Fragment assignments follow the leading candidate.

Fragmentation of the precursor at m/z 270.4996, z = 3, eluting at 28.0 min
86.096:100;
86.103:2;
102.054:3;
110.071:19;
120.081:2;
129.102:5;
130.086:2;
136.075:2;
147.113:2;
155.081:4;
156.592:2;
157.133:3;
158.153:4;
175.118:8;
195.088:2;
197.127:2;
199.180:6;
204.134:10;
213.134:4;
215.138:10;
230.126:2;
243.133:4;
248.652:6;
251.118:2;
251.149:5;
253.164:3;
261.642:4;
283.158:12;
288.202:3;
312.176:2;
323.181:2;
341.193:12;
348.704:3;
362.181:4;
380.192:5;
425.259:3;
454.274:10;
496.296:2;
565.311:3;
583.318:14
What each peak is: 86.096 immonium L/I; 102.054 immonium E; 110.071 immonium H; 129.102 y1-H2O; 130.086 y1-NH3; 147.113 y1; 195.088 internal HG; 199.180 a2; 204.134 y2; 215.138 internal IE-CO; 243.133 internal IE; 251.149 internal IH; 283.158 y5-H2O^2; 323.181 y3-H2O; 341.193 y3; 348.704 y6^2; 362.181 internal EIH-H2O; 380.192 internal EIH; 454.274 y4; 565.311 y5-H2O; 583.318 y5
Best match: LIEIHGK
Conf.: confident, 99%
Competing matches: none
Modifications: none | Calculated monoisotopic mass: 808.4807 Da | Mass error: -4.6 ppm | Bonds covered: 6 of 6 | Organism: Cricetulus griseus

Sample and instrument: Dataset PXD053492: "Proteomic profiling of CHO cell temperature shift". Species of origin: Cricetulus griseus. Conditions of this sample: strain: CHO-K1 (monoclonal antibody producing); material: cells; medium: SFM-II; treatment: temperature shift to 31 °C. Protease used: trypsin. The instrument in this experiment was Orbitrap Eclipse; ions were fragmented by HCD.